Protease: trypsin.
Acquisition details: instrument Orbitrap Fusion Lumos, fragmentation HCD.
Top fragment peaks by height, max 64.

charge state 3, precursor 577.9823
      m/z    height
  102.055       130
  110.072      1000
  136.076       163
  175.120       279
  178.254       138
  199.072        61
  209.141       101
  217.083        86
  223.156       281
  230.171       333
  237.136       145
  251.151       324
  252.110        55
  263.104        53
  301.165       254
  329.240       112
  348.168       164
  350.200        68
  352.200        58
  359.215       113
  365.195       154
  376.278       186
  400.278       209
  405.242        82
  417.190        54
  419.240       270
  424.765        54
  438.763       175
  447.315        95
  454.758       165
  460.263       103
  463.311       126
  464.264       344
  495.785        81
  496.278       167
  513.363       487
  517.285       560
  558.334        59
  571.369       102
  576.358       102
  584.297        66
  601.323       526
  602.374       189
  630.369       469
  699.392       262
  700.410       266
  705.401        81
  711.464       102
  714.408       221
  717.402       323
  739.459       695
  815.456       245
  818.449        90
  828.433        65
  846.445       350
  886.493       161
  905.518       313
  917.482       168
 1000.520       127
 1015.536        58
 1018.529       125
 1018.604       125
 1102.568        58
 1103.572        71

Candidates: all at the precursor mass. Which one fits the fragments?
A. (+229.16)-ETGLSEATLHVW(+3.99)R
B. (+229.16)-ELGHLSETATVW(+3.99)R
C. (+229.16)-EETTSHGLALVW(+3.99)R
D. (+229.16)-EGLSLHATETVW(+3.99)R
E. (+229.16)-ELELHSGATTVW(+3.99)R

A: (+229.16)-ETGLSEATLHVW(+3.99)R.

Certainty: good, 90%
Peak labels: 102.055 immonium E; 110.072 immonium H; 175.120 y(1); 199.072 internal-SE-H2O; 209.141 internal-HV-CO; 217.083 internal-SE; 223.156 internal-LH-CO; 230.171 cleaved tag; 237.136 internal-HV; 251.151 internal-LH; 301.165 y(4)++; 348.168 y(2)-NH3; 352.200 internal-TLH; 359.215 b(1); 365.195 y(2); 460.263 b(2); 464.264 y(3); 517.285 b(3); 584.297 y(4)-NH3; 601.323 y(4); 602.374 a(4); 630.369 b(4); 699.392 b(5)-H2O; 714.408 y(5); 717.402 b(5); 815.456 y(6); 818.449 a(6); 828.433 b(6)-H2O; 846.445 b(6); 886.493 y(7); 917.482 b(7); 1000.520 b(8)-H2O; 1015.536 y(8); 1018.529 b(8); 1102.568 y(9); 1103.572 y(9) M+1